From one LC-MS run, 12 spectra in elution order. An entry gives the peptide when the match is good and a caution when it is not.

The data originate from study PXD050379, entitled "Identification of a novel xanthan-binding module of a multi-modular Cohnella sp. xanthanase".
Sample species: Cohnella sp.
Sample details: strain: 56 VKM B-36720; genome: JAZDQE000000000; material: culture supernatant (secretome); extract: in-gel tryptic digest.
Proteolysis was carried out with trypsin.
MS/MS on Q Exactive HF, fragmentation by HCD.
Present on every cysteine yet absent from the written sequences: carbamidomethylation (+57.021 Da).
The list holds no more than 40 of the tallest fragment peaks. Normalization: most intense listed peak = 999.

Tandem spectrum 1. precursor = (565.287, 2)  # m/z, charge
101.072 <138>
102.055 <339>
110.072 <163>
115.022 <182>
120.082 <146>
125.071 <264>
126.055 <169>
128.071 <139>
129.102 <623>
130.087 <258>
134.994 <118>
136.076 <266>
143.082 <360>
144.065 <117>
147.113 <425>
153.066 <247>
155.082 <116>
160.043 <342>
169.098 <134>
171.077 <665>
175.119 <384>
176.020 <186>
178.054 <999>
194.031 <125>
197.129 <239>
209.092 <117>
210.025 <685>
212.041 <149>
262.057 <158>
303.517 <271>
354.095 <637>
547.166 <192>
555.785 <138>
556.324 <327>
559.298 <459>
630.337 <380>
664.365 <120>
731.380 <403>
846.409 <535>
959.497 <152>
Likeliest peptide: (ac)-GALDTAGVNNR (prob. 80%)
Observed mass: 1128.559 Da
Peak annotations: 143.08 = a2, 153.07 = b2-H2O, 171.08 = b2, 175.12 = y1, 559.30 = y5, 630.34 = y6, 731.38 = y7, 846.41 = y8, 959.50 = y9

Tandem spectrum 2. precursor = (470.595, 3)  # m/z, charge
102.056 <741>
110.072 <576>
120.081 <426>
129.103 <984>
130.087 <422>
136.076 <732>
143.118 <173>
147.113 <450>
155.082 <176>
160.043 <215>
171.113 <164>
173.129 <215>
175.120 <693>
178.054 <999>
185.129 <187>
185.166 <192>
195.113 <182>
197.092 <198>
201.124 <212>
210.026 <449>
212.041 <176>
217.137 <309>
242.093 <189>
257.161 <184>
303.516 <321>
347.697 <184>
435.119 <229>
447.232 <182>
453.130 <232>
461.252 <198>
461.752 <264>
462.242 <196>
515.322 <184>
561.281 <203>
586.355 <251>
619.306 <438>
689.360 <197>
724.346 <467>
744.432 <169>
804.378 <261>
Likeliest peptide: KSLSVAVYNHYK as its M+1 isotope (prob. 99%)
Share of listed intensity explained: 34% | Cleavages seen: 6 of 11 | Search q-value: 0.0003 | Observed mass: 1408.763 Da (M+1 peak)
Peak annotations: 110.07 = H immonium, 129.10 = y1-H2O, 130.09 = y1-NH3, 136.08 = Y immonium, 147.11 = y1, 447.23 = y3, 515.32 = b5, 561.28 = y4, 586.36 = b6, 724.35 = y5

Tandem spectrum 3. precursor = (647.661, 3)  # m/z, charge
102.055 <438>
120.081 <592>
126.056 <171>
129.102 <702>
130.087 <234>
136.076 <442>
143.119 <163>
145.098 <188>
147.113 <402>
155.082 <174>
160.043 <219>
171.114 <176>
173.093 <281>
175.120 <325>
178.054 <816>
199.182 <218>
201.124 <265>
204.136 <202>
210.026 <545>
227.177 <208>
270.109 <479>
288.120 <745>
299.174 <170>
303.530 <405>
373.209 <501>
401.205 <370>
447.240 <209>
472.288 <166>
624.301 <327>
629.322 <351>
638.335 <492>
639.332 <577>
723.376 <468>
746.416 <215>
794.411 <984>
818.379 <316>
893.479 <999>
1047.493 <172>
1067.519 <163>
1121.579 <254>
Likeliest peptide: KKFENVFTQNEQWNK as its M+1 isotope (prob. 80%)
Observed mass: 1939.961 Da (M+1 peak)
Peak annotations: 102.06 = E immonium, 120.08 = F immonium, 129.10 = b2^2+, 130.09 = y1-NH3, 147.11 = y1, 447.24 = y3, 746.42 = b6, 818.38 = y6, 893.48 = b7, 1047.49 = y8

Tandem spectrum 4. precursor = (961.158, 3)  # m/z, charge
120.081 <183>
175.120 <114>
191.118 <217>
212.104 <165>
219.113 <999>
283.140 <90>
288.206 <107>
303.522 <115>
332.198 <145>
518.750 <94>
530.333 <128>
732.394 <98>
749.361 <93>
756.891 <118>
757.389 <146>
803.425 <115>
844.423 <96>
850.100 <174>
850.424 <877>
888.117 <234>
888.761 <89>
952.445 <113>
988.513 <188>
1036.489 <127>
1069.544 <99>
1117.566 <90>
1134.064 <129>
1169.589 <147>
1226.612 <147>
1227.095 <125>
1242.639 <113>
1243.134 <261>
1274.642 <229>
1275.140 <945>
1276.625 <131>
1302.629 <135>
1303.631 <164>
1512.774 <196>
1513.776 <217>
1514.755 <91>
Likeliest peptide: FALPNAEVM(ox)IHQ(deam)PLGGAEGQASDIEIR as its M+1 isotope (prob. 80%) or FALPNAEVM(ox)IHQPLGGAEGQASDIEIR as its M+2 isotope (prob. 5%)
Observed mass: 2880.452 Da (M+1 peak)
Peak annotations for the first candidate: 120.08 = F immonium, 175.12 = y1, 191.12 = a2, 212.10 = PN internal, 219.11 = b2, 283.14 = PNA internal, 288.21 = y2, 332.20 = b3, 530.33 = y4, 732.39 = y6, 756.89 = y15^2+, 757.39 = y15^2+ M+1, 803.43 = y7, 850.42 = y24^3+, 888.12 = y25^3+, 988.51 = y9, 1069.54 = y20^2+, 1117.57 = y10, 1134.06 = y21^2+, 1169.59 = y22^2+, 1226.61 = y23^2+, 1243.13 = y24-CH4SO^2+, 1275.14 = y24^2+, 1302.63 = y13, 1303.63 = y13 M+1, 1512.77 = y15, 1513.78 = y15 M+1

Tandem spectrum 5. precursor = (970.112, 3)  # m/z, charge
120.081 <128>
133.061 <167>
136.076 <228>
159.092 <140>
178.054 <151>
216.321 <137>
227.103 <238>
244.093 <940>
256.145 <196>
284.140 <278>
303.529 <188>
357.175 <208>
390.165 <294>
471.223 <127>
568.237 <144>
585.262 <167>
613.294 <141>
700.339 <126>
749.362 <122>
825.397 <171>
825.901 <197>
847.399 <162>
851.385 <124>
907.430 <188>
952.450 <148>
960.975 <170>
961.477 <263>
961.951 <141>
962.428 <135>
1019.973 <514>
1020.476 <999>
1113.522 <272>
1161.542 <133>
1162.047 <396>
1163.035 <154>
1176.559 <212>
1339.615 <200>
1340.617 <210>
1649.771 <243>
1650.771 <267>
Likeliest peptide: DQINNPWPEYPN(deam)VYTLDYAHEEAK as its M+1 isotope (prob. 80%) or DQINNPWPEYPNVYTLDYAHEEAK as its M+2 isotope (prob. 5%)
Observed mass: 2907.314 Da (M+1 peak)
Peak annotations for the first candidate: 136.08 = Y immonium, 159.09 = W immonium, 227.10 = PE internal, 244.09 = b2, 256.15 = PW-CO internal, 284.14 = PW internal, 357.18 = b3, 390.17 = PEY internal, 471.22 = b4, 568.24 = b5-NH3, 585.26 = b5, 613.29 = y5, 825.90 = y14^2+, 847.40 = y7, 851.39 = b7-NH3, 907.43 = y15^2+, 962.43 = y8, 1020.48 = y17^2+, 1113.52 = y18^2+, 1162.05 = y19^2+, 1176.56 = y10, 1339.62 = y11, 1340.62 = y11 M+1, 1650.77 = y14

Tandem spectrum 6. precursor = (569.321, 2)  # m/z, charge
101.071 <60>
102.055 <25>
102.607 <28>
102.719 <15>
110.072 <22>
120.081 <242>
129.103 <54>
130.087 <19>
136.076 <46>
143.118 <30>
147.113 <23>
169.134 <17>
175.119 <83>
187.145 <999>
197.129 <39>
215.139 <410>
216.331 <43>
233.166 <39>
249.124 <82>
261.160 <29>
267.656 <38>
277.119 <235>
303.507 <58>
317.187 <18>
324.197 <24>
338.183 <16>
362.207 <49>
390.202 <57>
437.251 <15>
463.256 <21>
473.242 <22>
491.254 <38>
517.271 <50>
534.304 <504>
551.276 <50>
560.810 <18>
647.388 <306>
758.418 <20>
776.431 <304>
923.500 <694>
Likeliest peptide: no confident match
Observed mass: 1136.627 Da

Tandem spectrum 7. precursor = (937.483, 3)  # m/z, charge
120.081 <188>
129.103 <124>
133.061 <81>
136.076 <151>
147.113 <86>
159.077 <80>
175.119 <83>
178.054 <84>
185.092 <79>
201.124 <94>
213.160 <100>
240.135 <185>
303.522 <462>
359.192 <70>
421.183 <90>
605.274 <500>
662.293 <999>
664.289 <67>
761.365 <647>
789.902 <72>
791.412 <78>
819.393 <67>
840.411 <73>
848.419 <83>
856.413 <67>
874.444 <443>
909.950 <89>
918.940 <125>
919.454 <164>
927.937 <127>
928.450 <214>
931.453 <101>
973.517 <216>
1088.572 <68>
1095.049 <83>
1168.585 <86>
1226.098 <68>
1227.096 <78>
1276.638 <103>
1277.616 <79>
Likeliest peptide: ASVTDFNLDIQDKEFLVLVGPSGCGK as its M+1 isotope (prob. 99%)
Share of listed intensity explained: 70% | Cleavages seen: 13 of 25 | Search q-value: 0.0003 | Observed mass: 2809.427 Da (M+1 peak)
Peak annotations: 120.08 = F immonium, 129.10 = y1-H2O, 147.11 = y1, 159.08 = b2, 185.09 = PS internal, 201.12 = VT internal, 213.16 = LV internal, 240.14 = b3-H2O, 359.19 = b4, 421.18 = y4, 605.27 = y6, 662.29 = y7, 761.37 = y8, 848.42 = b8, 874.44 = y9, 909.95 = b16-H2O^2+, 918.94 = b16^2+, 931.45 = precursor-NH3^3+, 973.52 = y10, 1095.05 = y20^2+, 1168.59 = y21^2+, 1226.10 = y22^2+, 1276.64 = y23^2+

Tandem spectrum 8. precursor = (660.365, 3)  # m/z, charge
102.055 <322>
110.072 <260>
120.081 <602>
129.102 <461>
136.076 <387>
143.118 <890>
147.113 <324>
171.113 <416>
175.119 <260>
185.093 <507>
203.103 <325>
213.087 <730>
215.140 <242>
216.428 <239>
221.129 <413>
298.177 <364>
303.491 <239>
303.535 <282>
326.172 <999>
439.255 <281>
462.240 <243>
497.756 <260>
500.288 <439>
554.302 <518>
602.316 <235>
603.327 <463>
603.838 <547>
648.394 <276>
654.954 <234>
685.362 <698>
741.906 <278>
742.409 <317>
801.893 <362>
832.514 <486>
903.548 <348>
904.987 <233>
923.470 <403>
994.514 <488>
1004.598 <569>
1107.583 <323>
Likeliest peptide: AVPDLLYVLAGQTHPEVR as its M+1 isotope (prob. 99%)
Share of listed intensity explained: 55% | Cleavages seen: 9 of 17 | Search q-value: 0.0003 | Observed mass: 1978.073 Da (M+1 peak)
Peak annotations: 102.06 = E immonium, 110.07 = H immonium, 136.08 = Y immonium, 143.12 = a2, 171.11 = b2, 175.12 = y1, 326.17 = PDL internal, 439.26 = PDLL internal, 462.24 = y8^2+, 497.76 = y9^2+, 500.29 = y4, 554.30 = y10^2+, 602.32 = PDLLY internal, 603.33 = y16^3+, 603.84 = y11^2+, 685.36 = y12^2+, 741.91 = y13^2+, 742.41 = y13^2+ M+1, 923.47 = y8, 994.51 = y9, 1107.58 = y10

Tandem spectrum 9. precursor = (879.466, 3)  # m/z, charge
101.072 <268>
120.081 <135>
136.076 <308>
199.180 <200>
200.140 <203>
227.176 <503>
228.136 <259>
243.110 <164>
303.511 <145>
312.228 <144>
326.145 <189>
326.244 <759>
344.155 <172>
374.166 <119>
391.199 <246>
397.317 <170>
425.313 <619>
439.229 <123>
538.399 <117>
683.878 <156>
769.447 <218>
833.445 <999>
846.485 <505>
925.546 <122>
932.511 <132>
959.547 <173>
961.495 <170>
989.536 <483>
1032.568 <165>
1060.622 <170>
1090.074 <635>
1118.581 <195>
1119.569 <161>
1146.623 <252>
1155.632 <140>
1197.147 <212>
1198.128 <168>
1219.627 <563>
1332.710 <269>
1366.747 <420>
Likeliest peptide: GGQTIDFDLENGTKVTLPIFNTVR as its M+1 isotope (prob. 90%)
Share of listed intensity explained: 27% | Cleavages seen: 6 of 23 | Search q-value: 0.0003 | Observed mass: 2635.376 Da (M+1 peak)
Peak annotations: 101.07 = Q immonium, 120.08 = F immonium, 243.11 = b3, 326.15 = b4-H2O, 344.16 = b4, 439.23 = b5-H2O, 846.49 = y7, 1032.57 = y18^2+, 1060.62 = y9, 1090.07 = y19^2+, 1146.62 = y20^2+, 1197.15 = y21^2+

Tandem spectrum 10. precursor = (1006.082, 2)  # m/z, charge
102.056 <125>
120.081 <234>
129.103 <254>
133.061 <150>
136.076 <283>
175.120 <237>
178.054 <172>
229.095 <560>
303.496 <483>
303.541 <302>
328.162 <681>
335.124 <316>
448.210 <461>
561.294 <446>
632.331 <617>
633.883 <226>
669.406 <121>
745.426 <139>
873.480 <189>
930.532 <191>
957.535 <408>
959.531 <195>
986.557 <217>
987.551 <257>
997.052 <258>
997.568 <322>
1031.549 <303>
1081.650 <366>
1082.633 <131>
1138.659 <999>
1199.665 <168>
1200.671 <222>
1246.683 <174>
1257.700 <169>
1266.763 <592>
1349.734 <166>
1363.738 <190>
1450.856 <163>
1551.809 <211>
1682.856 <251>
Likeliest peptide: (ac)-EYIIAIKGPLTTPIGGGIR (prob. 90%)
Share of listed intensity explained: 44% | Cleavages seen: 9 of 18 | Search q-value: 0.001 | Observed mass: 2010.149 Da
Peak annotations: 102.06 = E immonium, 136.08 = Y immonium, 175.12 = y1, 335.12 = b2, 448.21 = b3, 561.29 = b4, 632.33 = b5, 633.88 = y13^2+, 669.41 = y7, 930.53 = b8, 997.57 = precursor-NH3^2+, 1081.65 = y11, 1138.66 = y12, 1266.76 = y13

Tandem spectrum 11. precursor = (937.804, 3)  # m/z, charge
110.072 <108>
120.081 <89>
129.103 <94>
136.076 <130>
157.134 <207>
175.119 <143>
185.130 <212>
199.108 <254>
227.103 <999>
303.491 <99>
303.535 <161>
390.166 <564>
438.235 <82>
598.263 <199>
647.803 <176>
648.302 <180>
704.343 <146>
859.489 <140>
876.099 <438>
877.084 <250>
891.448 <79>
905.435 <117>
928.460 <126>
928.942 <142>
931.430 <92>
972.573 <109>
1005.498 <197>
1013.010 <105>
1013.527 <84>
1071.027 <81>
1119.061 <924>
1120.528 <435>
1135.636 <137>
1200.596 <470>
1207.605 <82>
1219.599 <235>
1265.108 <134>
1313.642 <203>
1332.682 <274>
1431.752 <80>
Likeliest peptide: IAPEYPDVEVEHVLVDNCAMQLLR as its M+1 isotope (prob. 99%)
Share of listed intensity explained: 71% | Cleavages seen: 12 of 23 | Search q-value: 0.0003 | Observed mass: 2810.390 Da (M+1 peak)
Peak annotations: 110.07 = H immonium, 136.08 = Y immonium, 157.13 = a2, 175.12 = y1, 185.13 = b2, 199.11 = PE-CO internal, 227.10 = PE internal, 390.17 = PEY internal, 876.10 = y22^3+, 891.45 = y7, 1005.50 = y8, 1013.01 = y17^2+, 1119.06 = y19^2+, 1120.53 = y9, 1200.60 = y20^2+, 1219.60 = y10, 1265.11 = y21^2+, 1313.64 = y22^2+, 1332.68 = y11, 1431.75 = y12

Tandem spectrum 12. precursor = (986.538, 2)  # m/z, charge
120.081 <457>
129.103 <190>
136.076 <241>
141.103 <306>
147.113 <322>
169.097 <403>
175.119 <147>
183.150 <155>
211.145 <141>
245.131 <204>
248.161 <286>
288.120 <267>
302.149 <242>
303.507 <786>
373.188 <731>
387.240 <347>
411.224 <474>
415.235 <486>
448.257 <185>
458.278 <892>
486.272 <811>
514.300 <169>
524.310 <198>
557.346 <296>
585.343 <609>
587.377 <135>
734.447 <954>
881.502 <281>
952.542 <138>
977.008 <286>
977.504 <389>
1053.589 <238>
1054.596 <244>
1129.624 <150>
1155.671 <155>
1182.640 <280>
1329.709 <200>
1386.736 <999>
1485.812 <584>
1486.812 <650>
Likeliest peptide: APFGIVGFETAFPLLYTK as its M+1 isotope (prob. 99%)
Share of listed intensity explained: 79% | Cleavages seen: 13 of 17 | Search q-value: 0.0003 | Observed mass: 1971.061 Da (M+1 peak)
Peak annotations: 120.08 = F immonium, 129.10 = y1-H2O, 136.08 = Y immonium, 141.10 = a2, 147.11 = y1, 169.10 = b2, 183.15 = PL-CO internal, 211.15 = PL internal, 245.13 = PF internal, 248.16 = y2, 302.15 = PFG internal, 373.19 = b4, 411.22 = y3, 415.24 = PFGI internal, 458.28 = a5, 486.27 = b5, 514.30 = PFGIV internal, 524.31 = y4, 557.35 = a6, 585.34 = b6, 734.45 = y6, 952.54 = y8, 1053.59 = y9, 1054.60 = y9 M+1, 1182.64 = y10, 1329.71 = y11, 1386.74 = y12, 1485.81 = y13, 1486.81 = y13 M+1